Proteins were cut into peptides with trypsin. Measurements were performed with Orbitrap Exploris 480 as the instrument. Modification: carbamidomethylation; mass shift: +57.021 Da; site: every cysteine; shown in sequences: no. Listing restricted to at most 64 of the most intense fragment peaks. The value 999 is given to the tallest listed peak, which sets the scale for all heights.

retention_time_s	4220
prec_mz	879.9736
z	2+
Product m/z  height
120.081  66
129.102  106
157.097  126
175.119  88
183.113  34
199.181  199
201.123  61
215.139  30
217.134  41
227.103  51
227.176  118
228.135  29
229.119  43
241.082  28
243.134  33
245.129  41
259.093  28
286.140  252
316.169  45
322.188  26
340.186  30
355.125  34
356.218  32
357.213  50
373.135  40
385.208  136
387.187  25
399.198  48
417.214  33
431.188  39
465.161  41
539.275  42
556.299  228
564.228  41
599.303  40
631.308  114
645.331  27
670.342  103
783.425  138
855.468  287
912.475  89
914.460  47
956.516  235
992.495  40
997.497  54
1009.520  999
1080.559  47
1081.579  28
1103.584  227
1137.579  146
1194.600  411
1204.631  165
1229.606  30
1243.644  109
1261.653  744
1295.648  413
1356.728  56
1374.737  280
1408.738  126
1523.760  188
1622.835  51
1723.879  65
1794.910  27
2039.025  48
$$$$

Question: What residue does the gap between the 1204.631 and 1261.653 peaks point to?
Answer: A difference of 57.022 is observed; it matches glycine (G), residue mass 57.021.

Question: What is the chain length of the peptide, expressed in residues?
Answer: Residues: 17.

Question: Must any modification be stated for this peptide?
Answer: None.

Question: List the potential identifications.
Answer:
  GVEVIGTFTPINLAGDR [near certain]

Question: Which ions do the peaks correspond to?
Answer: y(1) (175.119); y(6) (645.331); y(8) (855.468); y(9) (956.516); y(10) (1103.584); y(11) (1204.631); y(12) (1261.653); y(13) (1374.737); b(2) (157.097); b(3) (286.140); b(4) (385.208); y(12)-H2O (1243.644); y(13)-H2O (1356.728); a(2) (129.102); a(4) (357.213); imm F (120.081)
Likely co-fragmented peptide: LLEENPFATVDITGGAPELNPHFR [z=3] - b(2) (227.176); y(2) (322.188); b(3) (356.218); y(4) (556.299); b(5) (599.303); y(5) (670.342); y(6) (783.425); b(8) (914.460); y(8) (1009.520); y(9) (1080.559); y(10) (1137.579); y(11) (1194.600); b(11) (1229.606); y(12) (1295.648); y(13) (1408.738); y(14) (1523.760); y(15) (1622.835); y(16) (1723.879); y(17) (1794.910); y(19) (2039.025)